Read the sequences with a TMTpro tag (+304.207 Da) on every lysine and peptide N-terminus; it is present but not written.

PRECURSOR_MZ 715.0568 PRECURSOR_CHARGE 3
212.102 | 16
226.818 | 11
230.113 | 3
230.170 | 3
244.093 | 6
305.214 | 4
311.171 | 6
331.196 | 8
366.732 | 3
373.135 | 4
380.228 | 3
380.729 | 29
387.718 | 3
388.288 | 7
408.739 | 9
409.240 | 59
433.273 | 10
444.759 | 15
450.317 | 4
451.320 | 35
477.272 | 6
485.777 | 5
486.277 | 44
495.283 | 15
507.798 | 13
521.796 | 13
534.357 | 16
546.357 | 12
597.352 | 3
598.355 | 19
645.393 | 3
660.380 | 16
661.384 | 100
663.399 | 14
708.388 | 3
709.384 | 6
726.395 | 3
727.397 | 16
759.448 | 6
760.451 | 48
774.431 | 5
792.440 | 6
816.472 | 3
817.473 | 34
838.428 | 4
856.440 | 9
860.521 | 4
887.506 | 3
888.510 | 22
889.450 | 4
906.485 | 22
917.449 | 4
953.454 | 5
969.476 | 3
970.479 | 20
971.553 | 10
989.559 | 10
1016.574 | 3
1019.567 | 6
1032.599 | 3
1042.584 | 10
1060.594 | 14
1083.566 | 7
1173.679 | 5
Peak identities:
* 451.32 = y1
* 598.36 = y2
* 727.40 = y3
* 856.44 = y4
* 970.48 = y5
* 1083.57 = y6
* 433.27 = b2
* 546.36 = b3
* 661.38 = b4
* 760.45 = b5
* 817.47 = b6
* 888.51 = b7
* 989.56 = b8
* 1060.59 = b9
* 1173.68 = b10
* 534.36 = y2-CH4SO
* 663.40 = y3-CH4SO
* 792.44 = y4-CH4SO
* 838.43 = y4-H2O
* 906.49 = y5-CH4SO
* 953.45 = y5-NH3
* 1019.57 = y6-CH4SO
* 971.55 = b8-H2O
* 1042.58 = b9-H2O
* 860.52 = a7
* 1032.60 = a9
* 709.38 = prec-NH3^3+
* 212.10 = int(GAT-H2O)
* 230.11 = int(GAT)
* 244.09 = int(NE)
* 373.14 = int(NEE)
* 305.21 = cleaved tag
What it could be:
  GALDVGATAINEEM[Oxidation]K	very high
Calculated mass: 2142.1488 Da; Precursor error: -0.1 ppm; Bonds covered: 13 of 14

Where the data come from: Enzyme used for proteolysis: trypsin. What were the spectra measured on? Orbitrap Fusion Lumos.